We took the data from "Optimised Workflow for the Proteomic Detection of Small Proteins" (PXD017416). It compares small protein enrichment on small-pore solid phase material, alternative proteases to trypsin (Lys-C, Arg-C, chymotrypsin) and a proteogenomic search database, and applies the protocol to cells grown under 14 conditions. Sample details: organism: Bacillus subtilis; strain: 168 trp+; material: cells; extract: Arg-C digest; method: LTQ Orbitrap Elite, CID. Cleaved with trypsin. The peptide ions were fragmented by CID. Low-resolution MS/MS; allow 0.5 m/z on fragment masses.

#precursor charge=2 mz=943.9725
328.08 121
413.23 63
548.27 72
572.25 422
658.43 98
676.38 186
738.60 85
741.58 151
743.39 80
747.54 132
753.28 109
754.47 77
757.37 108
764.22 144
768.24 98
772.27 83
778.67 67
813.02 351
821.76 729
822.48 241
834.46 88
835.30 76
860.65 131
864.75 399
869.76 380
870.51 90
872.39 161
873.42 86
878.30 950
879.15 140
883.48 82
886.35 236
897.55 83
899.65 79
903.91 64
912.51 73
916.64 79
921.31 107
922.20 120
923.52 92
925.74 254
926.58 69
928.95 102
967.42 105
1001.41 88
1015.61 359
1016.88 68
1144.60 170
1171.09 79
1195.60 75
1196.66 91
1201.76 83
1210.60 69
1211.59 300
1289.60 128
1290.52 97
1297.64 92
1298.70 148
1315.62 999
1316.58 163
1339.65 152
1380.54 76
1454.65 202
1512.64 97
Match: VYGIDKPLEEGNPDDIL
ID confidence: 99%
Next best: nothing close
Monoisotopic mass: 1885.9309 Da
Precursor neutral mass: 1885.930 Da
Termini: one end was not made by the enzyme
Ion assignments: [(572.25, "y5"), (743.39, "y7"), (872.39, "y8"), (1001.41, "y9"), (1211.59, "y11"), (1339.65, "y12"), (1454.65, "y13"), (813.02, "y15++"), (548.27, "b5"), (676.38, "b6"), (886.35, "b8"), (1015.61, "b9"), (1144.60, "b10"), (1315.62, "b12"), (821.76, "b15++"), (878.30, "b16++"), (1297.64, "b12-H2O"), (1298.70, "b12-NH3"), (658.43, "b6-H2O or b12++"), (873.42, "y8 isotope"), (1316.58, "b12 isotope")]